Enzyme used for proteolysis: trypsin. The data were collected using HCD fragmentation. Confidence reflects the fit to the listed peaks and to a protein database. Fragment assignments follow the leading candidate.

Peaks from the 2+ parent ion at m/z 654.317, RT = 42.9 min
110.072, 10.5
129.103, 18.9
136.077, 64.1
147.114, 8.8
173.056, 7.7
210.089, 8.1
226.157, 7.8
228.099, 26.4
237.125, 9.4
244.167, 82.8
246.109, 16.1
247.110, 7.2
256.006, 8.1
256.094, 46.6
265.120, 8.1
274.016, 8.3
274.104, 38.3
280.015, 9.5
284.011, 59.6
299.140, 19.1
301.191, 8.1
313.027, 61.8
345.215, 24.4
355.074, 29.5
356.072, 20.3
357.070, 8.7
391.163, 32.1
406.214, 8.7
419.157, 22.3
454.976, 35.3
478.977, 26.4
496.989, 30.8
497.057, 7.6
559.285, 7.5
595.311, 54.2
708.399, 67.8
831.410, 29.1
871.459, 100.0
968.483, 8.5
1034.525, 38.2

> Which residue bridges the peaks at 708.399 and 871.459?
That is a gap of 163.060, so it matches tyrosine (Y) (residue mass 163.063).

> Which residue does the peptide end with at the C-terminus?
That is lysine (K).

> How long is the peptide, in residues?
Its length is 11 residues.

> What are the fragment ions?
147.114 is y1 | 244.167 is y2 | 345.215 is y3 | 595.311 is y5 | 708.399 is y6 | 871.459 is y7 | 1034.525 is y8 | 173.056 is b2 | 274.104 is b3 | 129.103 is y1-H2O | 226.157 is y2-H2O | 559.285 is y9-H2O 2+ | 256.094 is b3-H2O | 419.157 is b4-H2O | 246.109 is a3 | 237.125 is internal TY-CO | 247.110 is internal TY-H2O | 265.120 is internal TY | 136.077 is immonium Y

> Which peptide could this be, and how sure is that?
1. DGTYYISYTPK (confidence 0.99)

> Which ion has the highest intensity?
The ion observed at m/z 871.459 is y7. It represents the last 7 residues (YISYTPK), charge 1+.

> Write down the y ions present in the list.
y1, y2, y3, y5, y6, y7 and y8.